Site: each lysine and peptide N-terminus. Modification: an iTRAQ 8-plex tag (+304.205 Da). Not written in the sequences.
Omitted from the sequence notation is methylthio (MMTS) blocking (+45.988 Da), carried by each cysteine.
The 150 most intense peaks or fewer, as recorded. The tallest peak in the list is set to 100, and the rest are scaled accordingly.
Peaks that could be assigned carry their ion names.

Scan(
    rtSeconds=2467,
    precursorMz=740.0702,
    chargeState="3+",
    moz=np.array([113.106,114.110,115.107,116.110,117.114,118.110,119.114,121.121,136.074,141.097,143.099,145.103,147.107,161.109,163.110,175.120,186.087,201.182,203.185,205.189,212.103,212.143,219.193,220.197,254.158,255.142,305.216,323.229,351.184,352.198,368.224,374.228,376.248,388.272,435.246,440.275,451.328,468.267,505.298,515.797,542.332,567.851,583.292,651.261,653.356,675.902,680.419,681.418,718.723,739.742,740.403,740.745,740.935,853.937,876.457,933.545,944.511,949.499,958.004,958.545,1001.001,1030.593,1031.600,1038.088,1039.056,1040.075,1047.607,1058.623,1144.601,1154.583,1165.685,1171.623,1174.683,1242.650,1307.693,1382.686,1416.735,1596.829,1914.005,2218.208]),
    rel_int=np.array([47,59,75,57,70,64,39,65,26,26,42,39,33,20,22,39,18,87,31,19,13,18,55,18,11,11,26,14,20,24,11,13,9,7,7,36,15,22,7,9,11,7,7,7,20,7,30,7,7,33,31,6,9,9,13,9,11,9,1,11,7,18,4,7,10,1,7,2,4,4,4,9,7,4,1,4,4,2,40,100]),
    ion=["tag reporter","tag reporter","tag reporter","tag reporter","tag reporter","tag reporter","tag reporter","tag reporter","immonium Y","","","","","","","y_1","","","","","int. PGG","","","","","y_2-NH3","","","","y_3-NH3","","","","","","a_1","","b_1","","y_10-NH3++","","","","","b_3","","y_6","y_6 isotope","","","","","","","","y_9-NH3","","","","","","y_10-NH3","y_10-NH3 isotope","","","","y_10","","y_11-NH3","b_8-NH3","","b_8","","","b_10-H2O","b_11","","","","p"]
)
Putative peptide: YGQFSGLNPGGRPITPPR
Est. probability: 90%
Precursor mass error: -3.3 ppm
Backbone bonds with an ion: 6 of 17
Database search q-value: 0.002
Protein's organism: Homo sapiens
Precursor neutral mass: 2217.189 Da
Residues the ladder does not order: G2-Q3, F4-N8, P9-G11, P13-P17

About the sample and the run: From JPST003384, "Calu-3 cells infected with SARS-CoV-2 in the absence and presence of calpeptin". In terms of species, the sample is from Homo sapiens. Digest: trypsin. For these measurements the instrument was TripleTOF 5600.